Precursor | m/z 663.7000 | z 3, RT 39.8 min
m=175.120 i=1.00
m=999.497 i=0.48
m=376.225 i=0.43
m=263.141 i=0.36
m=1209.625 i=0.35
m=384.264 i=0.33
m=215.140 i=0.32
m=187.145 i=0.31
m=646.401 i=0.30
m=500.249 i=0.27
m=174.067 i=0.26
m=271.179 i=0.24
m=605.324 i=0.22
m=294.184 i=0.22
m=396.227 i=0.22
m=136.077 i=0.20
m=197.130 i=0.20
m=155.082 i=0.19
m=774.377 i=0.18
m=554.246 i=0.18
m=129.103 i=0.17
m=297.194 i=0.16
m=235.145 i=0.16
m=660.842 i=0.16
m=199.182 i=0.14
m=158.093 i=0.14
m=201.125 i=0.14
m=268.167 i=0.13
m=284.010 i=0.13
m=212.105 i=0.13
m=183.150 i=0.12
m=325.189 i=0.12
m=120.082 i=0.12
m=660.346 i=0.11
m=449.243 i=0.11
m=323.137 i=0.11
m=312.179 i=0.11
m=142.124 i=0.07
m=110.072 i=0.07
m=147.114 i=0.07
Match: LTLGPGLQPLPQTSHHHR
Confidence in the match: high
Modified residues: none
Chemical formula: C88H141N29O24
Theoretical neutral mass: 1988.0704 Da
Precursor mass error: +3.9 ppm
Explained intensity: 55%
Source protein: Insulin-like 3 (INSL3, P51460)
Position in protein: 85-102
Measured neutral mass: 1988.078 Da
Order not fixed by the main ion series: L1-T2, L3-Q8, P9-L10, P11-Q12, T13-H15
What each peak is: 175.120 is y_1; 312.179 is y_2; 449.243 is y_3; 774.377 is y_6; 999.497 is y_8; 500.249 is y_8^2; 1209.625 is y_10; 605.324 is y_10^2; 215.140 is b_2; 158.093 is y_1-NH3; 660.346 is y_11-H2O^2; 660.842 is y_11-NH3^2; 197.130 is b_2-H2O; 187.145 is a_2; 155.082 is int GP; 212.105 is int GPG; 268.167 is int LGP; 325.189 is int LGPG; 396.227 is int PGLQ; 110.072 is imm H

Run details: The sample is from Homo sapiens. Fragmentation type: HCD.